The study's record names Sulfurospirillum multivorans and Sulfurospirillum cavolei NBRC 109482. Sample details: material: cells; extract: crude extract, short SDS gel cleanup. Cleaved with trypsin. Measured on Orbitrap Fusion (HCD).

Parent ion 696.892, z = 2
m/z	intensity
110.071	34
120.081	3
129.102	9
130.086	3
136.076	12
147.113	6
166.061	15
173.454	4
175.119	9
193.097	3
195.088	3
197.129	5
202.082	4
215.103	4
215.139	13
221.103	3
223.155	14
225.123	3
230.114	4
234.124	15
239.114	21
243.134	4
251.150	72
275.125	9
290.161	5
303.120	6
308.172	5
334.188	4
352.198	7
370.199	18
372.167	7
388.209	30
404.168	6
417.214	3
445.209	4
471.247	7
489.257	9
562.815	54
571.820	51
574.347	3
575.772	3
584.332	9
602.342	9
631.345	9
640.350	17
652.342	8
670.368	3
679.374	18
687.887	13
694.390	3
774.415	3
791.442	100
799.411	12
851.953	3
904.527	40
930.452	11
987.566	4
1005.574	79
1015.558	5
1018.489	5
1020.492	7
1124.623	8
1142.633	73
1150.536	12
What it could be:
- LHHTLPAFITSR, probability 99%
Modified residues: none | Molecular formula: C64H101N19O16 | Theoretical neutral mass: 1391.7674 Da | Cleavages seen: 7 of 11 | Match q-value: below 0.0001 | From protein: Aconitate hydratase B (acnB, A0AA86AM91) | Organism: Sulfurospirillum multivorans | Order not shown by the fragments: A7-S11
What each peak is:
imm(H): 110.071
imm(F): 120.081
y1: 175.119
TL-18 internal: 197.129
TL internal: 215.139
HT-18 internal: 221.103
a2: 223.155
HT internal: 239.114
b2: 251.150
HH internal: 275.125
HTL-18 internal: 334.188
HTL internal: 352.198
b3-18: 370.199
b3: 388.209
b4-18: 471.247
b4: 489.257
y10-18^2+: 562.815
y10^2+: 571.820
a5: 574.347
b5-18: 584.332
b5: 602.342
y11-18^2+: 631.345
y11^2+: 640.350
p-18^2+: 687.887
y6: 694.390
y7-17: 774.415
y7: 791.442
y8: 904.527
y9-18: 987.566
y9: 1005.574
y10-18: 1124.623
y10: 1142.633